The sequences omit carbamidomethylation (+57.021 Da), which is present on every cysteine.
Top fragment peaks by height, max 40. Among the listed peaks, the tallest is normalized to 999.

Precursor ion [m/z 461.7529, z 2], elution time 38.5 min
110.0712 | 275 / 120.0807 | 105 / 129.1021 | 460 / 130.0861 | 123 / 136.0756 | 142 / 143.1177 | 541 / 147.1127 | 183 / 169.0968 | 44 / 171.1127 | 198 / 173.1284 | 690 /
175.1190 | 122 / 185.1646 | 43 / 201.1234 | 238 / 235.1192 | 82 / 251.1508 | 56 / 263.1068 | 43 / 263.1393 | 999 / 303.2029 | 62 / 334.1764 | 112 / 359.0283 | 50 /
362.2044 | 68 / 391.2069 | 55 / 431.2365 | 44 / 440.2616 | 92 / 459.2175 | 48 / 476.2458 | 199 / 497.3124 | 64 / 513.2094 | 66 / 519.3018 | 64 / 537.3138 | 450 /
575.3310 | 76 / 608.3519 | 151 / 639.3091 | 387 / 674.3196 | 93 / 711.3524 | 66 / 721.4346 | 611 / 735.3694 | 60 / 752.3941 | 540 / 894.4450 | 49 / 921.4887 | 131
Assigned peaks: y1 = 147.1127 | y3 = 362.2044 | y4 = 476.2458 | y5 = 639.3091 | y6 = 752.3941 | b2 = 171.1127 | y1-H2O = 129.1021 | y1-NH3 = 130.0861 | y4-NH3 = 459.2175 | y6-NH3 = 735.3694 | a2 = 143.1177 | immonium Y = 136.0756
Assignment: AVLYNNTK
Confidence: 99%
PTMs: none; Share of listed intensity explained: 37%; Bonds covered: 5 of 7; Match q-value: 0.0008; Precursor neutral mass: 921.491 Da; Specificity: one end was not made by the enzyme; Order not fixed by the main ion series: A1-V2, N6-T7

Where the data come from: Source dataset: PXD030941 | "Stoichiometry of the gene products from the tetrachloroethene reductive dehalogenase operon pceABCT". Proteins were subjected to digestion with trypsin. Which instrument? Orbitrap Exploris 480.